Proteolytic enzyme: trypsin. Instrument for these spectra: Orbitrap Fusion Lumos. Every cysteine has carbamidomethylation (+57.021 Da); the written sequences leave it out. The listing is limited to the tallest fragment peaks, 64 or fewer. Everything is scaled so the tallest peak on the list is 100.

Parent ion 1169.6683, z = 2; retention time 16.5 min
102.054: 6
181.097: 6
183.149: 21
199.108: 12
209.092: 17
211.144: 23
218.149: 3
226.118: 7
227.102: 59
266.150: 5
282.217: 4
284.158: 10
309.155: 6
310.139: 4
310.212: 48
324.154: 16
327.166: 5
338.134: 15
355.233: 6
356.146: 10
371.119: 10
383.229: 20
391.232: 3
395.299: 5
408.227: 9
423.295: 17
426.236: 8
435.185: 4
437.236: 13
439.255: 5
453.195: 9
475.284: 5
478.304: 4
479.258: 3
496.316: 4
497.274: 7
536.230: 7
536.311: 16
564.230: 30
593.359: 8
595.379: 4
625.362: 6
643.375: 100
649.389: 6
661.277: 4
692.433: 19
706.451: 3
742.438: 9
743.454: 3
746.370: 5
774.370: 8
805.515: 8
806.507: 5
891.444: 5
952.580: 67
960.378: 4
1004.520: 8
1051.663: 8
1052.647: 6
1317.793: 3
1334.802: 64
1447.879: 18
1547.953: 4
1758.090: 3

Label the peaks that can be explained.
{"y7": 643.375, "y10": 952.580, "y14": 1334.802, "b2": 227.102, "internal PIV": 310.212, "b5-H2O": 564.230, "internal PI": 211.144, "internal PI-CO": 183.149, "internal PSVV": 383.229, "y15": 1447.879, "b2-H2O": 209.092, "internal PIVL": 423.295, "internal PEP": 324.154, "b3-H2O": 338.134, "internal PEPI": 437.236, "a2": 199.108, "b3": 356.146, "internal PSV": 284.158, "b4": 453.195, "y8": 742.438, "y11": 1051.663, "internal PAGTV": 426.236, "b9": 1004.520, "b7-H2O": 774.370, "internal PAG": 226.118, "internal PAGTVA": 497.274, "internal PEPIVL": 649.389, "a1": 102.054, "y7-H2O": 625.362, "internal EPIV": 439.255, "b8": 891.444, "y5": 475.284, "internal PAGT": 327.166, "internal PSV-H2O": 266.150, "internal PLVPA": 478.304, "b4-H2O": 435.185, "b6-H2O": 661.277, "y2": 218.149, "y14-NH3": 1317.793}

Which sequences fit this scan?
{"EPEPEPIVLPSVVPLVPAGTVAK": "very strong, 99%"}